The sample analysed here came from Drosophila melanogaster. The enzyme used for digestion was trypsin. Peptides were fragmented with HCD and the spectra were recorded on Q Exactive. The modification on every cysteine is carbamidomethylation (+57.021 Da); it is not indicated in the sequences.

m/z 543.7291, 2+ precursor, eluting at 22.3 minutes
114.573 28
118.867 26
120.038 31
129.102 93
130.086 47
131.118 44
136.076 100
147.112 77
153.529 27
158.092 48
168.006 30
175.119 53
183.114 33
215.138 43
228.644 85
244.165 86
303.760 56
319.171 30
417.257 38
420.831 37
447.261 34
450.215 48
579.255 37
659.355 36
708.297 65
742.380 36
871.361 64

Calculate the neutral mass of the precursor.
Take the m/z, subtract 1.00728, multiply what remains by 2, and you get 1085.444 Da.

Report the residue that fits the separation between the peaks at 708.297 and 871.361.
The spacing comes out at 163.064. That corresponds to tyrosine (Y), residue mass 163.063.

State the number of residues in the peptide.
Peptide length = 9 residues.

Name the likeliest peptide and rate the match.
#1 NTYEEMSGR, probability 0.99

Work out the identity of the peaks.
136.08 Imm-Y, 158.09 y1-NH3, 175.12 y1, 319.17 y3, 450.22 y4, 579.26 y5, 708.30 y6, 871.36 y7

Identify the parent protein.
ATP-dependent Clp protease proteolytic subunit (ClpP, Q9VKY3), residues 186 to 194.

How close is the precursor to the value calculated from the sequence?
Calculated m/z 543.7297 implies an error of -1.0 ppm.

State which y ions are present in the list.
y1, y3, y4, y5, y6 and y7.

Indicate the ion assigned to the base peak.
The m/z 136.076 peak is Imm-Y, meaning the immonium ion of tyrosine.